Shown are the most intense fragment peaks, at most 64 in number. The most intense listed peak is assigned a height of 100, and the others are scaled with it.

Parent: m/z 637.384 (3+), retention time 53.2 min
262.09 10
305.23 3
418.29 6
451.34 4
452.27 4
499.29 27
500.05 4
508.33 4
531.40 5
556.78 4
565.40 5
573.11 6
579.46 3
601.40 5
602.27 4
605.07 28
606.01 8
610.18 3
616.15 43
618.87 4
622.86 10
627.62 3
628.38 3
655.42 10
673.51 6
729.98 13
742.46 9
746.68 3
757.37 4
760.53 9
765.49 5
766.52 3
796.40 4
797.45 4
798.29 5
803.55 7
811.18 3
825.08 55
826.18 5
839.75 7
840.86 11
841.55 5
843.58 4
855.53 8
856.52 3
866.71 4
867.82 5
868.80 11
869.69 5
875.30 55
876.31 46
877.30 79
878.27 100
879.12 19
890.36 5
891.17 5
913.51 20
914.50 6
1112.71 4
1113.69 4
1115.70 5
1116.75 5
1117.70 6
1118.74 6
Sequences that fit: {"(tmtpro)-FLK(tmtpro)PNTPLESR": 0.99}
PTMs: a TMTpro tag on the N-terminus and a TMTpro tag on K3
Chemical formula: C75[13C]14H146N18[15N]4O23
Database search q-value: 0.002
Protein's organism: Homo sapiens
Precursor neutral mass: 1909.130 Da
What each peak is:
262.09 10 y2
305.23 3 ?
418.29 6 ?
451.34 4 ?
452.27 4 b1
499.29 27 b3++
500.05 4 ?
508.33 4 ?
531.40 5 ?
556.78 4 ?
565.40 5 b2
573.11 6 ?
579.46 3 ?
601.40 5 y5
602.27 4 ?
605.07 28 b5++
606.01 8 ?
610.18 3 ?
616.15 43 ?
618.87 4 ?
622.86 10 ?
627.62 3 ?
628.38 3 ?
655.42 10 b6++
673.51 6 y9++
729.98 13 y10++
742.46 9 ?
746.68 3 ?
757.37 4 ?
760.53 9 b8++
765.49 5 ?
766.52 3 ?
796.40 4 ?
797.45 4 ?
798.29 5 ?
803.55 7 ?
811.18 3 ?
825.08 55 b9++
826.18 5 ?
839.75 7 ?
840.86 11 ?
841.55 5 ?
843.58 4 ?
855.53 8 ?
856.52 3 ?
866.71 4 ?
867.82 5 ?
868.80 11 b10++
869.69 5 ?
875.30 55 ?
876.31 46 ?
877.30 79 ?
878.27 100 ?
879.12 19 ?
890.36 5 ?
891.17 5 ?
913.51 20 y8
914.50 6 y8 13C
1112.71 4 ?
1113.69 4 ?
1115.70 5 ?
1116.75 5 ?
1117.70 6 ?
1118.74 6 ?

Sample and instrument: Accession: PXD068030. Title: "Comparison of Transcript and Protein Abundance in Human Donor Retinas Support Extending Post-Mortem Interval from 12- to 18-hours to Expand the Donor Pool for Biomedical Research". Material from Homo sapiens was analysed. Conditions of this sample: material: retina (macular punch inferior to fovea); mixed in multiplex: post-mortem interval 12 h and 18 h, 7 donors; fraction: high pH fraction 40% acetonitrile. Digestion enzyme: trypsin. MS/MS on Orbitrap Eclipse, fragmentation by CID. Fragment m/z values are accurate only to about 0.5.